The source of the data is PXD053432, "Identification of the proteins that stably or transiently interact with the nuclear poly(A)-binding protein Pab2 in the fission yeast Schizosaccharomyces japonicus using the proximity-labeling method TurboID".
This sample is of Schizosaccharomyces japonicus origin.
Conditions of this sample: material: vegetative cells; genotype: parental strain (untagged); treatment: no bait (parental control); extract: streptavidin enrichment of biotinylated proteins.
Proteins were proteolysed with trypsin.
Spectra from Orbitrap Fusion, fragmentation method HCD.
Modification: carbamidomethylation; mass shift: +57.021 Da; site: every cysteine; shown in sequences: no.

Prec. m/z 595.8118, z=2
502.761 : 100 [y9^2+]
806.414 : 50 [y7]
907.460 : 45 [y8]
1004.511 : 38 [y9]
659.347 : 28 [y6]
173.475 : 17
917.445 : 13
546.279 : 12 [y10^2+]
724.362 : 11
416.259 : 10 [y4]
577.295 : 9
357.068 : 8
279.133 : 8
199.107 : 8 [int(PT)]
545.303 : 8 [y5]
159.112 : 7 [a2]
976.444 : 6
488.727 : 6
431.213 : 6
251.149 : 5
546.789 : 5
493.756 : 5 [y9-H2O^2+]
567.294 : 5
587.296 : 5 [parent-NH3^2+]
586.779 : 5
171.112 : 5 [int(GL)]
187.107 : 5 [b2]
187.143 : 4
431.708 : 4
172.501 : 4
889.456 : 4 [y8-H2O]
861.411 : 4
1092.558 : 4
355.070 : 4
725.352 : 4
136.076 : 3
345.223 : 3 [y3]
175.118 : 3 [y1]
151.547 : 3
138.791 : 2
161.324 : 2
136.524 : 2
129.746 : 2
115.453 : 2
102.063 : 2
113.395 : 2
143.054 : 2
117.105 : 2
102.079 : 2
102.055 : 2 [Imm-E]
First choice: VSPTFNEAGLR
P(correct): 0.99
Elemental formula: C52H83N15O17
Backbone bonds with an ion: 9 of 10
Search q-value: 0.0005
Source protein: Fatty acid synthase subunit beta (fas1, B6K5Y1)
Position in protein: 1809-1819
Protein's organism: Schizosaccharomyces japonicus